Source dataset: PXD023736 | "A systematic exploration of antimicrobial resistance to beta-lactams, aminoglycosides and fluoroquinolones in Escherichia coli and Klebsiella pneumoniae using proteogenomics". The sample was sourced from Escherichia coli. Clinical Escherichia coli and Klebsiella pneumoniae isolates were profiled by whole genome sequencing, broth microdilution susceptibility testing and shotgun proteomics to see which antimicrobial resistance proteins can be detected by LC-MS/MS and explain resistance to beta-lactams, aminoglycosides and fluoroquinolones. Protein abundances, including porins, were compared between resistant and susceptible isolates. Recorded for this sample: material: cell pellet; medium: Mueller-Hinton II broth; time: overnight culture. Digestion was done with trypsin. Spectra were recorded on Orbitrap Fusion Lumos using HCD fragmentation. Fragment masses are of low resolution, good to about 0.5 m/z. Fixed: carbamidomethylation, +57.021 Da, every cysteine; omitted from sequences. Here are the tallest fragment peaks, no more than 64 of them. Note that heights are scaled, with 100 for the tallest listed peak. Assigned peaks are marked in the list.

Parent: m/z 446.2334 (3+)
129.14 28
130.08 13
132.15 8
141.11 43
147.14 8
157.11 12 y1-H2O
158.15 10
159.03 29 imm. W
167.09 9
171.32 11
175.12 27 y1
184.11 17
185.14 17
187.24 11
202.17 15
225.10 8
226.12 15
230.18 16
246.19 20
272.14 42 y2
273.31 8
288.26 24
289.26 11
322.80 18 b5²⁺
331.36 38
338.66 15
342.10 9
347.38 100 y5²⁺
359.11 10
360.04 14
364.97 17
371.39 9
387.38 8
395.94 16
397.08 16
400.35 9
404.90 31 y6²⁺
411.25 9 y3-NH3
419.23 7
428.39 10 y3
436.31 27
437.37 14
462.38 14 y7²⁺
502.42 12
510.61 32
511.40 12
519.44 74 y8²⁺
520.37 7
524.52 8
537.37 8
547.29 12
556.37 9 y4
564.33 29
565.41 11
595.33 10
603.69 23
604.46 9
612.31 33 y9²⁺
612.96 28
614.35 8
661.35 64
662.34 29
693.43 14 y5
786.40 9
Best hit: LWNDDHKRPR [secure]
Modifications: none | Matched intensity: 34% | Bond coverage: 9 of 9 | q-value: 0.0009 | From protein: Methylglyoxal reductase DkgA (dkgA, Q46857) | Position in protein: 77-86 | Species: Escherichia coli